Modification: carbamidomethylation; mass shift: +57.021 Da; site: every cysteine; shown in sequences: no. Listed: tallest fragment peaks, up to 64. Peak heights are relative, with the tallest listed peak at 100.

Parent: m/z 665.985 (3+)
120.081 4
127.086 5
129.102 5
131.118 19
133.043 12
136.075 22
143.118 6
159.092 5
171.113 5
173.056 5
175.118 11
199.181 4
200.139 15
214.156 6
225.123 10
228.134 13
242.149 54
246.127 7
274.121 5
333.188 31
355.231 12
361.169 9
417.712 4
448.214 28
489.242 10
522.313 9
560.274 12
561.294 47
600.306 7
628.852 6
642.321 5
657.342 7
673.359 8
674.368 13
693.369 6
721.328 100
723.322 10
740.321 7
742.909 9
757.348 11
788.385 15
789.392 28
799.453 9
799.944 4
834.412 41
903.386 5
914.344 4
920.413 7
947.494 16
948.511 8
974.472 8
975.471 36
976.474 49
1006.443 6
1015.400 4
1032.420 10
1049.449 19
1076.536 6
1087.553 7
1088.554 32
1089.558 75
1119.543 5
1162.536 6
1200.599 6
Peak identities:
- 175.118: y1 +R
- 333.188: y3 +GT
- 448.214: y4 +D
- 561.294: y5 +L
- 721.328: y6 +C
- 361.169: y6²⁺
- 834.412: y7 +L
- 417.712: y7²⁺
- 947.494: y8 +L
- 1076.536: y9 +E
- 228.134: b2 +NL
- 642.321: b5 +NEK[Carbamyl]
- 757.348: b6 +D
- 920.413: b7 +Y
- 1049.449: b8 +E
- 1162.536: b9 +L
- 740.321: b6-NH3
- 903.386: b7-NH3
- 1032.420: b8-NH3
- 200.139: a2
- 173.056: internal DG
- 246.127: internal LC-CO
- 274.121: internal LC
- 133.043: C(cam) immonium
- 136.075: Y immonium
Peptide: NLNEK[Carbamyl]DYELLCLDGTR (0.85)
Modified residues: carbamylation on K5; Formula: C83H134N24O31S; Calculated monoisotopic mass: 1994.9368 Da; Share of listed intensity explained: 45%; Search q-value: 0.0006; Protein match: Serotransferrin (TF, P02787); Residues: 572-587; Taxon: Homo sapiens; Neutral mass: 1994.933 Da; Order not fixed by the main ion series: N1-L2, N3-K5, G14-T15

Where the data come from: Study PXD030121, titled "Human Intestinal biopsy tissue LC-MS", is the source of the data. Sample origin: Homo sapiens. Conditions of this sample: material: colon biopsy tissue; clinical group: severe ulcerative colitis; treatment: none (no infliximab history). Proteolysis: trypsin. Peptides were fragmented with HCD and the spectra were recorded on Orbitrap Exploris 480.